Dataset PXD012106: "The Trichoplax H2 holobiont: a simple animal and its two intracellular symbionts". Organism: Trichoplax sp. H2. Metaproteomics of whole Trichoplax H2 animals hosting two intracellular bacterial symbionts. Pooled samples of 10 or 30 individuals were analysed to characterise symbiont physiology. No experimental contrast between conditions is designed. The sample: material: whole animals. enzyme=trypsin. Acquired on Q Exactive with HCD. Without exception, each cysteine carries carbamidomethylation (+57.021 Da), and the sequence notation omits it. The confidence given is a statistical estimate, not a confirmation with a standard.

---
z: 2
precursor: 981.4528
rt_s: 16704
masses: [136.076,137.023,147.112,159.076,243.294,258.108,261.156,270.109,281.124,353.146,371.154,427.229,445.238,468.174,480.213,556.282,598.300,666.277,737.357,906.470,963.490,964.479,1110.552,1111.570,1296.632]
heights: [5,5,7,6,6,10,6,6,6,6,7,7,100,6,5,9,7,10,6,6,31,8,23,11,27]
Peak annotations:
136.08: imm(Y)
147.11: y1+
159.08: a2+
261.16: y2+
270.11: b3-H2O+
371.15: b4-H2O+
427.23: y4-H2O+
445.24: y4+
556.28: y5-NH3+
666.28: b6+
906.47: y8+
963.49: y9+
1110.55: y10+
1296.63: y11+
What it could be: {"DATTNYWFGGIYQPSNK": "good"}
Elemental formula: C90H124N22O28; Calculated monoisotopic mass: 1960.8955 Da; Mass error: -2.3 ppm; Share of listed intensity explained: 76%; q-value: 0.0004; Precursor neutral mass: 1960.891 Da; Order taken from the database: D1-Y6, G10-Q13, P14-S15